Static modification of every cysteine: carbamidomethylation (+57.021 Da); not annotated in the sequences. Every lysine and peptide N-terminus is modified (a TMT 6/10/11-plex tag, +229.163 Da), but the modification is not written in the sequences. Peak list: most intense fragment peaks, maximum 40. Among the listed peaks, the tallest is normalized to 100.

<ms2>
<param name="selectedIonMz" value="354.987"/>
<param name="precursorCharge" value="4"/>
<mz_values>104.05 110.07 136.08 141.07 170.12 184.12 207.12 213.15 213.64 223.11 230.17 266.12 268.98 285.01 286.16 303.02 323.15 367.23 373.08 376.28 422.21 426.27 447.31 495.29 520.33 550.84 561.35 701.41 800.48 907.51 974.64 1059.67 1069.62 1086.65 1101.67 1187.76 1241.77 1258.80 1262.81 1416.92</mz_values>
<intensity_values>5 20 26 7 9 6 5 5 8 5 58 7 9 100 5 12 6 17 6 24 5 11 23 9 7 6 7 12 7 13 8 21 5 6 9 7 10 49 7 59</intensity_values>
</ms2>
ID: GRPKGSK (highly likely)
Modified residues: only the fixed ones
Elemental formula: C54[13C]12H116N15[15N]3O15
Calculated mass: 1415.9181 Da
Intensity explained: 28%
Backbone bonds with an ion: 3 of 6
Observed mass: 1415.919 Da
Order taken from the database: G1-R2, P3-K4, G5-S6
Matched peaks:
- 1416.92: precursor
- 230.17: tag ion
- 376.28: y1
- 426.27: b2-NH3
- 213.64: b2-NH3^2
- 974.64: y5
- 520.33: y3

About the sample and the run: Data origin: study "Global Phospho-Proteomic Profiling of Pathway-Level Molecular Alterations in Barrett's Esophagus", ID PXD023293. Source organism: Homo sapiens. Experimental condition: material: esophageal biopsy; multiplexed: Barrett's esophagus, paired adjacent normal and non-Barrett's control biopsies. The enzyme used for digestion was trypsin. The measurements were made on Q Exactive HF-X. Fragment peaks have been charge-reduced to 1+ wherever their charge could be determined.